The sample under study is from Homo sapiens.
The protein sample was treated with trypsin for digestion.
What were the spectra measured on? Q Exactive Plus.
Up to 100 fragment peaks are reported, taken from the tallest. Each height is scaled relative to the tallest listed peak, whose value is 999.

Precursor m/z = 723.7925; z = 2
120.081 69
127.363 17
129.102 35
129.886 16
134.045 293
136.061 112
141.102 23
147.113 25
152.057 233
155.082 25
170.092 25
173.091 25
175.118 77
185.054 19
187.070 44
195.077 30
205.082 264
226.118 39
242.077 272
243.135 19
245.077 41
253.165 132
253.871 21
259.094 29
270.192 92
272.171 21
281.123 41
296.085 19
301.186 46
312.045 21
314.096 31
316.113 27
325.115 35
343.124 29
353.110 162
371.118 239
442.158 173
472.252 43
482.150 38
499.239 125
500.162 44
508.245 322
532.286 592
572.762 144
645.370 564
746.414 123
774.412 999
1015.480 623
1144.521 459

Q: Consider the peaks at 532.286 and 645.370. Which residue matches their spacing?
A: The step is 113.084; leucine or isoleucine (L/I) has residue mass 113.084 and matches it.

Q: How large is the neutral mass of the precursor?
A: 1445.570 Da, calculated as (m/z − 1.00728) × 2.

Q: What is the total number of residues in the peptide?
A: 12 residues.

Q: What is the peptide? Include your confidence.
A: LRFDIEGS[+79.9663]DEAD
ID confidence: near certain

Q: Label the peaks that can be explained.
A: 120.08 (imm(F)) | 134.05 (y1) | 187.07 (y2-H2O) | 205.08 (y2) | 243.14 (internal IE) | 245.08 (internal DE) | 253.17 (b2-NH3) | 270.19 (b2) | 316.11 (y3-H2O) | 508.25 (b9-H3PO4²⁺) | 532.29 (b4) | 572.76 (b10-H3PO4²⁺) | 645.37 (b5) | 746.41 (a6) | 774.41 (b6) | 1015.48 (b9-H3PO4) | 1144.52 (b10-H3PO4)

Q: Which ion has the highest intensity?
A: m/z 774.412 is b6: the first 6 residues (LRFDIE), charge 1+.